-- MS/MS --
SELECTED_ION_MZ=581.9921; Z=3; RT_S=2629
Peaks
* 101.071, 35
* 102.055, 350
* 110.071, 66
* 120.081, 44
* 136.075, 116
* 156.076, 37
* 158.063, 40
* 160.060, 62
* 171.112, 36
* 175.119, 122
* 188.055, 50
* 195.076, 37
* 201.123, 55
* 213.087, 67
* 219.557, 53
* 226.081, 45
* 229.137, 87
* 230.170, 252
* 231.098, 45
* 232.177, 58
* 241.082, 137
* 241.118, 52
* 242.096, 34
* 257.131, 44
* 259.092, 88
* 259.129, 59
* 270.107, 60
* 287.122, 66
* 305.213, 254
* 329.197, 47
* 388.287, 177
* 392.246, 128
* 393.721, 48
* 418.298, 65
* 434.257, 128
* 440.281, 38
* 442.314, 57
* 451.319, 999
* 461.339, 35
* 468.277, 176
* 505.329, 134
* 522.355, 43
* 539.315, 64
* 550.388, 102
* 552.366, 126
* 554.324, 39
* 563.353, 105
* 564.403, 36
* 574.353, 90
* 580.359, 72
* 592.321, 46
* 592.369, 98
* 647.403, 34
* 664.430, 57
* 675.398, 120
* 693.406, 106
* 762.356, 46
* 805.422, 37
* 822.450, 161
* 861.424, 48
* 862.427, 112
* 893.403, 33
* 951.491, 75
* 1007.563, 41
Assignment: (+304.21)-SLSTEEENVK(+304.21)
Assignment confidence: secure
PTMs: a TMTpro tag on the N-terminus and a TMTpro tag on K10
Calculated monoisotopic mass: 1742.9547 Da
Error: -0.2 ppm
Matched intensity: 42%
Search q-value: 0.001
Assignments:
  102.06 immonium E
  305.21 tag ion
  392.25 b1
  451.32 y1
  505.33 b2
  550.39 y2
  574.35 b3-H2O
  647.40 y3-NH3
  664.43 y3
  675.40 b4-H2O
  693.41 b4
  822.45 b5
  951.49 b6

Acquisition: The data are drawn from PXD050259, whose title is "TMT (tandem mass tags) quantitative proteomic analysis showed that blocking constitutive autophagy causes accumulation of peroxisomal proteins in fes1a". The sample originates from Arabidopsis thaliana. The sample: material: seedlings; medium: MS solid medium. Peptides were generated by digestion with trypsin. The instrument in this experiment was Q Exactive HF; ions were fragmented by HCD.